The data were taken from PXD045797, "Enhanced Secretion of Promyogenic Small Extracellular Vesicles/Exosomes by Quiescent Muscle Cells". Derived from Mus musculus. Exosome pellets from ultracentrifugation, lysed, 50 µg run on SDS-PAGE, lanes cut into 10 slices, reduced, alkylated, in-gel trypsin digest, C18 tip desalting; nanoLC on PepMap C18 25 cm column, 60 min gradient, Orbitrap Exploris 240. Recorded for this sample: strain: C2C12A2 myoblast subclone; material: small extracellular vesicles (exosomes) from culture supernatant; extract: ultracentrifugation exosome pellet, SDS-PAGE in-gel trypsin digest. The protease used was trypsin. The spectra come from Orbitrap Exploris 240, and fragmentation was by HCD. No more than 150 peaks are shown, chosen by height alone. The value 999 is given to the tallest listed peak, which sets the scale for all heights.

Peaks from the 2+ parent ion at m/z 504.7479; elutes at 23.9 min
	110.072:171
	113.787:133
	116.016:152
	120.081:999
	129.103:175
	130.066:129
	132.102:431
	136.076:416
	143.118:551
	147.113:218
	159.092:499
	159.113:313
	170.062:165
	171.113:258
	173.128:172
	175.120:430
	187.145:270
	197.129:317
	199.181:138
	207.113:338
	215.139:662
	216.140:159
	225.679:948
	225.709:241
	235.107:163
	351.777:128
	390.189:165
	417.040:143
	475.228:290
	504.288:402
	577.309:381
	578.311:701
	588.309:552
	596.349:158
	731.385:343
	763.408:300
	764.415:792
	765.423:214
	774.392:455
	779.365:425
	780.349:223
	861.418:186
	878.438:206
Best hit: FSWLENGR - 98%
PTMs: none; Mass error: -1.2 ppm; Share of listed intensity explained: 27%; Bond coverage: 5 of 7; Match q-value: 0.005; Protein: T-lymphocyte activation antigen CD80 (Cd80, Q00609); Protein's organism: Mus musculus
Annotation: 120.081 immonium F | 588.309 y5 | 159.092 immonium W | 774.392 y6 | 175.120 y1 | 207.113 a2 | 475.228 y4 | 861.418 y7 | 235.107 b2